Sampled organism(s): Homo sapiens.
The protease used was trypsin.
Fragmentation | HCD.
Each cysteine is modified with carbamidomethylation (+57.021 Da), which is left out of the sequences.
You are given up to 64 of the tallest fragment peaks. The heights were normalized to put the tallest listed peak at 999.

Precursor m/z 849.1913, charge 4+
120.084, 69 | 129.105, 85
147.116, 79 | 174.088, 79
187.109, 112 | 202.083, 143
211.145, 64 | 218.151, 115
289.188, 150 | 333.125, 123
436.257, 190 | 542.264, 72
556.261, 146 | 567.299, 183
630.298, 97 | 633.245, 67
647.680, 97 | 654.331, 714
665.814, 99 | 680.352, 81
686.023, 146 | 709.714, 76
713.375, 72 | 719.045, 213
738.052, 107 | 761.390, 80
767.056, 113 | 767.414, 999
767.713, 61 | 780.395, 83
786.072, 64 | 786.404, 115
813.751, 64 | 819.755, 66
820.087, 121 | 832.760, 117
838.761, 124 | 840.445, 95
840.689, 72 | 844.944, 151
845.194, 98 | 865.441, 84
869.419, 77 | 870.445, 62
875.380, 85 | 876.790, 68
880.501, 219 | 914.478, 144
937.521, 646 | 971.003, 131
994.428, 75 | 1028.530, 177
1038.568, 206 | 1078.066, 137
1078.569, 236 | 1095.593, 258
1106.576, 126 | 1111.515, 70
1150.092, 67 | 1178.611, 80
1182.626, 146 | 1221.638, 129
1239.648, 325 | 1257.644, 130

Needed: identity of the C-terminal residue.
That is lysine (K).

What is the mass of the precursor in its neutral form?
The calculation (m/z − 1.00728) × 4 returns 3392.736 Da.

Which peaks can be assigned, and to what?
[(147.116, "y1 +K"), (218.151, "y2 +A"), (289.188, "y3 +A"), (436.257, "y4 +F"), (567.299, "y5 +M"), (654.331, "y6 +S"), (767.414, "y7 +L"), (880.501, "y8 +I"), (937.521, "y9 +G"), (1038.568, "y10 +T"), (1095.593, "y11 +G"), (1182.626, "y12 +S"), (1239.648, "y13 +G"), (202.083, "b2 +NS"), (333.125, "b3 +M"), (633.245, "b5 +YH"), (875.380, "b7 +NK"), (1111.515, "b9 +HV"), (556.261, "b9^2"), (914.478, "b15^2"), (647.680, "b16^3 +L"), (1028.530, "b17^2 +D"), (686.023, "b17^3"), (1078.066, "b18^2 +V"), (719.045, "b18^3"), (1106.576, "b19^2 +G"), (738.052, "b19^3"), (1150.092, "b20^2 +S"), (1178.611, "b21^2 +G"), (786.072, "b21^3"), (819.755, "b22^3 +T"), (1257.644, "b23^2 +G"), (838.761, "b23^3"), (1078.569, "y11-NH3"), (1221.638, "y13-H2O"), (994.428, "b8-H2O"), (174.088, "a2"), (844.944, "parent-NH3^4"), (786.404, "b21^3 isotope"), (820.087, "b22^3 isotope"), (845.194, "parent-NH3^4 isotope")]

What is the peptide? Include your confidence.
NSMYHNKHVFKDKVVLDVGSGTGILSMFAAK 99%

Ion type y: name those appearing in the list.
y1, y2, y3, y4, y5, y6, y7, y8, y9, y10, y11, y12 and y13.

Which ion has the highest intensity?
The peak at m/z 767.414 is assigned to y7, which represents the last 7 residues (LSMFAAK), charge 1+.